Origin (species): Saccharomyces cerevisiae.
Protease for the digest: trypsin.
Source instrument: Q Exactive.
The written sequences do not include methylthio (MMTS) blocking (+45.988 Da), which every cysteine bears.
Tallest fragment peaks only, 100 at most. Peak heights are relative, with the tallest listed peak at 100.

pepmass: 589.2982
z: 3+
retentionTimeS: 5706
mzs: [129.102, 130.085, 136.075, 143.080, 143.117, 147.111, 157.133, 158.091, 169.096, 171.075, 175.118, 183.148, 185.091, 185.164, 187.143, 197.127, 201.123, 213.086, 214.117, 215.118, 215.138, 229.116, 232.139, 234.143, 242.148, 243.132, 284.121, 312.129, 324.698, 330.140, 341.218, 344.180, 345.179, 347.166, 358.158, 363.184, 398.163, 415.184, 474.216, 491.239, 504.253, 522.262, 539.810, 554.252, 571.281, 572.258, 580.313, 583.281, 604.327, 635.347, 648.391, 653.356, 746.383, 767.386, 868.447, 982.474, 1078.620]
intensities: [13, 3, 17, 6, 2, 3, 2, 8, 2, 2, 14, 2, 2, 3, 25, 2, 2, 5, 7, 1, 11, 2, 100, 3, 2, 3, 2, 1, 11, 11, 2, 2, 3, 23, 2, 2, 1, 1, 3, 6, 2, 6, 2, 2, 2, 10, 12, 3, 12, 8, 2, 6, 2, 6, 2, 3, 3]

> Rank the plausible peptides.
SLHTTIMNTYLQESK, near certain

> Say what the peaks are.
129.10 [y1-H2O+], 130.09 [y1-NH3+], 136.08 [Y immonium], 147.11 [y1+], 201.12 [b2+], 234.14 [y2+], 363.18 [y3+], 474.22 [y4-NH3+], 491.24 [y4+], 522.26 [b5-H2O+], 604.33 [y5+], 635.35 [b6-H2O+], 653.36 [b6+], 767.39 [y6+], 982.47 [y8+]

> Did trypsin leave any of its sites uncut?
Missed sites: 0.

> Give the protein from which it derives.
Nonsense-mediated mRNA decay factor EBS1 (EBS1, Q03466), residues 297 to 311.

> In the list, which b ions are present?
b2 and b6.

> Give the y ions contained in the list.
y1, y2, y3, y4, y5, y6 and y8.